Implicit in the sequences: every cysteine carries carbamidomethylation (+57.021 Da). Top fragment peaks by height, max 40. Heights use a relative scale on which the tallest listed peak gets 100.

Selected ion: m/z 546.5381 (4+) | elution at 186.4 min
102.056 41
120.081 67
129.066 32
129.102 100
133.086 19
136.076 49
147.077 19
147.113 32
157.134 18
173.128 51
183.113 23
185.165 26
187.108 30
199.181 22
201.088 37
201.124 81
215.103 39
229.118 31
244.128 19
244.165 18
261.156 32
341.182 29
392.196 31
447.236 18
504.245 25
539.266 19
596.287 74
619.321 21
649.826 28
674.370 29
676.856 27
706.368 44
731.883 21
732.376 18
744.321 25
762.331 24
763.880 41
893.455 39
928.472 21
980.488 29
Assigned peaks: 147.113 is y(1), 261.156 is y(2), 392.196 is y(3), 539.266 is y(4), 596.287 is y(5), 893.455 is y(8), 447.236 is y(8)++, 980.488 is y(9), 676.856 is y(12)++, 619.321 is y(16)+++, 215.103 is b(2), 928.472 is b(8), 129.102 is y(1)-H2O, 244.128 is y(2)-NH3, 187.108 is a(2), 173.128 is internal SI-CO, 183.113 is internal SI-H2O, 201.124 is internal SI, 229.118 is internal DL, 341.182 is internal PDK, 504.245 is internal PDKY, 120.081 is immonium F, 136.076 is immonium Y
Putative peptide: VDLPDKYPFKSPSIGFMNK
Assignment confidence: almost certain, 99%
Formula: C102H155N23O28S
Theoretical neutral mass: 2182.1133 Da
Mass error: +4.6 ppm
Matched intensity: 66%
From protein: Ubiquitin-conjugating enzyme E2 H (UBE2H, P62256)
Organism: Homo sapiens

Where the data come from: The material is from Homo sapiens. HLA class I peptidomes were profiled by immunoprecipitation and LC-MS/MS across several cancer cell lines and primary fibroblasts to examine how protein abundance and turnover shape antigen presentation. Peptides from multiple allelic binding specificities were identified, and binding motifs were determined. Sample conditions: strain: HCC1937; material: cells; extract: HLA class I bound peptides (immunoprecipitation); method: Q Exactive. The method of fragmentation was HCD.